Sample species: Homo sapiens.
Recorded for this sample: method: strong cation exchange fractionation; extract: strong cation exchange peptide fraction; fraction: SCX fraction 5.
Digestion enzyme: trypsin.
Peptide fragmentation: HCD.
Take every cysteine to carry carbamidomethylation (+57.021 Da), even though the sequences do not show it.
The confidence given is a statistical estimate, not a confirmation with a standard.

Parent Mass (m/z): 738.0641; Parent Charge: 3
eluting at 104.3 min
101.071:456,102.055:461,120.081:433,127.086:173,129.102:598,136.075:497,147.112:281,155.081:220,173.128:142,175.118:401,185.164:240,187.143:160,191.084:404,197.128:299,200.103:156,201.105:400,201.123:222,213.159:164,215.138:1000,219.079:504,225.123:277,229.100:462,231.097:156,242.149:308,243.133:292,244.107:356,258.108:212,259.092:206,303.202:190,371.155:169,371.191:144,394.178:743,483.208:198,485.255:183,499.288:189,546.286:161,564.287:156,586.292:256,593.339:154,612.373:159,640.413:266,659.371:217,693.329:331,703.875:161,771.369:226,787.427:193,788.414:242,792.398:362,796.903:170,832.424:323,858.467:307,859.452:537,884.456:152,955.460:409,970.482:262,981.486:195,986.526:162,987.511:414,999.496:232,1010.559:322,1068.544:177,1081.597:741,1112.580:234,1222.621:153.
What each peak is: 147.112 is y(1) +K, 303.202 is y(3) +GV, 546.286 is y(5) +QN(deam), 659.371 is y(6) +I, 788.414 is y(7) +E, 859.452 is y(8) +A, 987.511 is y(9) +Q, 243.133 is b(2) +EI, 999.496 is b(8), 1112.580 is b(9) +L, 129.102 is y(1)-H2O, 201.105 is y(4)-NH3++, 970.482 is y(9)-NH3, 485.255 is y(9)-H2O++, 225.123 is b(2)-H2O, 483.208 is b(4)-H2O, 981.486 is b(8)-H2O, 703.875 is b(12)-H2O++, 102.055 is a(1), 215.138 is a(2), 371.191 is int QEL, 499.288 is int ELKQ, 101.071 is imm. Q
Proposed peptide: EIEELKQELIQAEIQN(deam)GVK
Estimated confidence: 0.90
Other candidates: EIEELKQELIQAEIQ(deam)NGVK, probability 0.10
PTMs: deamidation on N16; Elemental formula: C96H162N24O35; Calculated monoisotopic mass: 2211.1634 Da; Intensity explained: 39%; Cleavages seen: 10 of 18; Protein match: Aminoacyl tRNA synthase complex-interacting multifunctional protein 1 (AIMP1, Q12904); Position in protein: 58-76